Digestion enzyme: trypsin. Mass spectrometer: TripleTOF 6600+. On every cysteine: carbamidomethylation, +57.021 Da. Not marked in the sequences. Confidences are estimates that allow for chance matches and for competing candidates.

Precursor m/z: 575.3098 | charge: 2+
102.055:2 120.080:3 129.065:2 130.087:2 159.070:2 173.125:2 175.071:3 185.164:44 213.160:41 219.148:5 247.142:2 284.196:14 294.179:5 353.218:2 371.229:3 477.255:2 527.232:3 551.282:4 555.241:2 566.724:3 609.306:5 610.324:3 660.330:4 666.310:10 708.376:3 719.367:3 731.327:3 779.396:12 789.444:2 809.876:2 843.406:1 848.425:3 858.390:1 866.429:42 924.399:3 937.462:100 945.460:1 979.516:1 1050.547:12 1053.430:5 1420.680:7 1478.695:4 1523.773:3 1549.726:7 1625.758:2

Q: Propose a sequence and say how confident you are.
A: VLASLDDAAFK
Confidence: very high, 99%

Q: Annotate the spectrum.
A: 120.08 = imm(F); 130.09 = y1-NH3; 185.16 = a2; 213.16 = b2; 284.20 = b3; 294.18 = y2; 353.22 = b4-H2O; 371.23 = b4; 551.28 = y5; 666.31 = y6; 779.40 = y7; 866.43 = y8; 937.46 = y9; 1050.55 = y10

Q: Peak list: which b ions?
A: b2, b3 and b4.